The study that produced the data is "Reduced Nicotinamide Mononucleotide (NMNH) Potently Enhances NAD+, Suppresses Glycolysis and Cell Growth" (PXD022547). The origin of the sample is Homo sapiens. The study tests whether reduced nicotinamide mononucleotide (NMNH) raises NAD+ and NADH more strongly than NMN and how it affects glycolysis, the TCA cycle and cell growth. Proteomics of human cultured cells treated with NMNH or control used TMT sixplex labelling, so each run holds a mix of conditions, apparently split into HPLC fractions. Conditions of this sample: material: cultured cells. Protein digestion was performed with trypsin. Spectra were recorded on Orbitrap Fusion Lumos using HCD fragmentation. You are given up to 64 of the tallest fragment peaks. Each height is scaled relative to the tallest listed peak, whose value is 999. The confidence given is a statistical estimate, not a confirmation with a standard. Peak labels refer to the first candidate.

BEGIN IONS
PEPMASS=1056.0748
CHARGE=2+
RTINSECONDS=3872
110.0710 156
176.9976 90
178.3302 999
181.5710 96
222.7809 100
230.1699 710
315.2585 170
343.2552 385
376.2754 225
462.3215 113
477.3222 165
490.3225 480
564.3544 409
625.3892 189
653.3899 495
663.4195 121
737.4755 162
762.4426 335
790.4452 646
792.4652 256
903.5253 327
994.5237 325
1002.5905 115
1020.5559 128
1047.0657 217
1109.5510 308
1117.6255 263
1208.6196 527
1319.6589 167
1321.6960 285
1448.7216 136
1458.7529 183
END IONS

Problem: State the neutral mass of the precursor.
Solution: Take the m/z, subtract 1.00728, multiply what remains by 2, and you get 2110.135 Da.

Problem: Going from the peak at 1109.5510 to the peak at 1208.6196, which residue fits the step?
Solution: The residue matching the gap of 99.0686 is valine (V), residue mass 99.0684.

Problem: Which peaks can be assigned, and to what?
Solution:
376.28 y1
477.32 y2
564.35 y3
663.42 y4
792.47 y5
994.52 y7
1109.55 y8
1208.62 y9
1321.70 y10
1458.75 y11
343.26 b1
490.32 b2
653.39 b3
790.45 b4
903.53 b5
1002.59 b6
1117.63 b7
1448.72 b10
315.26 a1
462.32 a2
625.39 a3
1047.07 precursor-H2O(2+)
110.07 immonium H
230.17 intact tag

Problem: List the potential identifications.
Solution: [+229.1629]-LFYHIVDSDEVSTK[+229.1629] (prob. 99%)

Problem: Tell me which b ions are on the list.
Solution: b1, b2, b3, b4, b5, b6, b7 and b10.

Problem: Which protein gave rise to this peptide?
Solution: Structural maintenance of chromosomes protein 3 (SMC3, Q9UQE7), residues 558 to 571.